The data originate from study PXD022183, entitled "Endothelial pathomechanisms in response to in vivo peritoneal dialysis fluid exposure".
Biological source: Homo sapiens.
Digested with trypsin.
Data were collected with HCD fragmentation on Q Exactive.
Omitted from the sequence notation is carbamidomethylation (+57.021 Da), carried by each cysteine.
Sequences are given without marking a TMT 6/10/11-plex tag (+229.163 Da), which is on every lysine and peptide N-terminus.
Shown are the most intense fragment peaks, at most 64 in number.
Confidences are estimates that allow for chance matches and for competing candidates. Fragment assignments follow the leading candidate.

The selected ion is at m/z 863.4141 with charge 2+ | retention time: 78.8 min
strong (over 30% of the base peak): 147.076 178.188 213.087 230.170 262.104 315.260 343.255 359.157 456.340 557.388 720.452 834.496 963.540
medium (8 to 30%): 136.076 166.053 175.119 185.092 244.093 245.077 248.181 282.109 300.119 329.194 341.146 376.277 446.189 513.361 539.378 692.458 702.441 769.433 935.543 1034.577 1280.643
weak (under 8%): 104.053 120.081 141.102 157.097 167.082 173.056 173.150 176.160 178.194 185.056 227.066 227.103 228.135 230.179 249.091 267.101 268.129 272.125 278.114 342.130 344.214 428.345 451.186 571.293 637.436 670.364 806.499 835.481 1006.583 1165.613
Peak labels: 147.076 [y1], 262.104 [y2], 359.157 [y3], 446.189 [y4], 343.255 [b1], 456.340 [b2], 557.388 [b3], 720.452 [b4], 834.496 [b5], 963.540 [b6], 1034.577 [b7], 1165.613 [b8], 1280.643 [b9], 244.093 [y2-H2O], 245.077 [y2-NH3], 341.146 [y3-H2O], 342.130 [y3-NH3], 539.378 [b3-H2O], 702.441 [b4-H2O], 315.260 [a1], 428.345 [a2], 692.458 [a4], 806.499 [a5], 935.543 [a6], 1006.583 [a7], 157.097 [internal-SP-CO], 167.082 [internal-SP-H2O], 185.092 [internal-SP], 213.087 [internal-PD], 278.114 [internal-YN], 282.109 [internal-DSP-H2O], 300.119 [internal-DSP], 104.053 [M immonium], 136.076 [Y immonium], 230.170 [tag ion]
Ranking:
- IITYNEAMDSPDQ - near certain, 99%
Share of listed intensity explained: 74%
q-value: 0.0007
Source protein: FMR1-interacting protein NUFIP2 (NUFIP2, Q7Z417)
Protein positions: 683-695
Neutral mass: 1724.814 Da